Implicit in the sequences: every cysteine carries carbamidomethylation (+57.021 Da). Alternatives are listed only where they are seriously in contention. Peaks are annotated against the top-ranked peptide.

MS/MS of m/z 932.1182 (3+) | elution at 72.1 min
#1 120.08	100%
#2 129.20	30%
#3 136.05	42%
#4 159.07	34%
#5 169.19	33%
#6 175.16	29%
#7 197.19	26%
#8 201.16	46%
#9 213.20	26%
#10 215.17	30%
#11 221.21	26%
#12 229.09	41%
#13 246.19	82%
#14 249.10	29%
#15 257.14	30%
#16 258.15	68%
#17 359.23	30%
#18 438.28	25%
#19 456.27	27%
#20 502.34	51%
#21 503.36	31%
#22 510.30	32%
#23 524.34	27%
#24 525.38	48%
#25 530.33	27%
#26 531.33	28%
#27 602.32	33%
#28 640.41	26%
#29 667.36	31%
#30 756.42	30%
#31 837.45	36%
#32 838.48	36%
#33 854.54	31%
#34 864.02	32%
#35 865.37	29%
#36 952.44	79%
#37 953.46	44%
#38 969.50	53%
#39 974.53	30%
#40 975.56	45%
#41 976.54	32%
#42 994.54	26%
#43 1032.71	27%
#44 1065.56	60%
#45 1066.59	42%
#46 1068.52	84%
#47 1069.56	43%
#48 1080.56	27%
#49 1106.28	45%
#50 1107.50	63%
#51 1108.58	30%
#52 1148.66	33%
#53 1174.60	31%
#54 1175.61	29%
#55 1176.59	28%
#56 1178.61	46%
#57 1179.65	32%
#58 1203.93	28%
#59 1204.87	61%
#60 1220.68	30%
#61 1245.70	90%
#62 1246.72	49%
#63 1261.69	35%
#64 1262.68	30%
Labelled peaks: 525.38 y5, 854.54 y8, 969.50 y9, 1068.52 y10, 865.37 y16^2, 258.15 b2, 837.45 b7, 952.44 b8, 1065.56 b9, 1178.61 b10, 640.41 b11^2, 864.02 b15^2, 524.34 b9-18^2, 1261.69 b11-18, 120.08 Imm-F, 136.05 Imm-Y, 953.46 b8 isotope, 1066.59 b9 isotope, 1069.56 y10 isotope, 1179.65 b10 isotope, 1262.68 b11-18 isotope
Sequences that fit:
- TRYTADEDLITFSNVVDTEVFGSSK	90%
PTMs: none; Elemental formula: C122H188N30O45; Precursor mass error: -0.6 ppm; Matched intensity: 39%; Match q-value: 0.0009

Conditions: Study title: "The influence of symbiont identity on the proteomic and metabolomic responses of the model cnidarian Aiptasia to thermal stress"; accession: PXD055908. The specimen is from Exaiptasia diaphana. Conditions of this sample: material: host tissue fraction (symbionts removed). Protease used: trypsin. Instrument and fragmentation method: Orbitrap Fusion Lumos, HCD. Expect fragment mass errors of up to 0.5 m/z.